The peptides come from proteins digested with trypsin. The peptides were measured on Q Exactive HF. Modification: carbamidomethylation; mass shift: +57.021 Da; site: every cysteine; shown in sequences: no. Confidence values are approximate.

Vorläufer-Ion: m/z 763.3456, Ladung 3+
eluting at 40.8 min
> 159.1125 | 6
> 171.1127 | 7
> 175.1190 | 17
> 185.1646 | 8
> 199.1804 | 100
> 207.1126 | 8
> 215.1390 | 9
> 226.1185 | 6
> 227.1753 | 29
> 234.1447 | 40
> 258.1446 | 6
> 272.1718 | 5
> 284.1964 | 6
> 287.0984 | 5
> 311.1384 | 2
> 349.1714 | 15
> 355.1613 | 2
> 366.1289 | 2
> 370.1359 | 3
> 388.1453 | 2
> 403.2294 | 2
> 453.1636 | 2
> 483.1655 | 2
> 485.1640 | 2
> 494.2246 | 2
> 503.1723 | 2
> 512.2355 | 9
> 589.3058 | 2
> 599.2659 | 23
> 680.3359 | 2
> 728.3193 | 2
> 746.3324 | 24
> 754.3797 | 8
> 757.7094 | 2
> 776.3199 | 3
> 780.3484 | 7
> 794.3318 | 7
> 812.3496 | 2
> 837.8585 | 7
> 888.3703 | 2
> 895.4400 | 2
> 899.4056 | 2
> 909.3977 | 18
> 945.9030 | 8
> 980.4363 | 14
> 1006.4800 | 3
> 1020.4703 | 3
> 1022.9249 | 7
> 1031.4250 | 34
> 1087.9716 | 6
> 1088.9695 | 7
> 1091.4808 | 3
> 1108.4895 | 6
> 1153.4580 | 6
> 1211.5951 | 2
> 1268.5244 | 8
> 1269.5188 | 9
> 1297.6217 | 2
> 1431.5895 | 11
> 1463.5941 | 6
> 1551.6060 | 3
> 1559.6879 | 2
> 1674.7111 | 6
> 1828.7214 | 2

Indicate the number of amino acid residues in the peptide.
The peptide has 19 residues.

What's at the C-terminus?
K (lysine).

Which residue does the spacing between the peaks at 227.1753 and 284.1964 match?
A residue mass of 57.0215, that of glycine (G), matches the observed gap of 57.0211.

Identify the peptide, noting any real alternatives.
IIGDNTDKYCQAYFSYDSK
ID confidence: 0.99

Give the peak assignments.
m/z 199.1804: a2
m/z 234.1447: y2
m/z 1031.4250: y17(2+)
m/z 227.1753: b2
m/z 746.3324: y6
m/z 599.2659: y5
m/z 909.3977: y7
m/z 349.1714: y3
m/z 980.4363: y8
m/z 1431.5895: y11
m/z 1269.5188: y10 iso1
m/z 512.2355: y4
m/z 1268.5244: y10
m/z 171.1127: internal IG
m/z 837.8585: y13(2+)
m/z 780.3484: y12(2+)
m/z 284.1964: b3
m/z 1087.9716: y18(2+)
m/z 1108.4895: y9
m/z 1674.7111: y13
m/z 287.0984: internal GDN
m/z 1559.6879: y12
m/z 366.1289: internal SYD
m/z 728.3193: y6-18
m/z 388.1453: internal GDNT
m/z 311.1384: internal YF
m/z 494.2246: y4-18
m/z 453.1636: internal SYDS

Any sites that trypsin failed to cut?
The peptide has 1, after K8.

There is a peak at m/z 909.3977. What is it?
The ion y7 accounts for m/z 909.3977: the last 7 residues (YFSYDSK), charge 1+.

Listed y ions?
y2, y3, y4, y5, y6, y7, y8, y9, y10, y11, y12, y13, y17 and y18.

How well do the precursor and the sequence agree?
Taking 763.3440 as the calculated m/z, the error equals +2.0 ppm.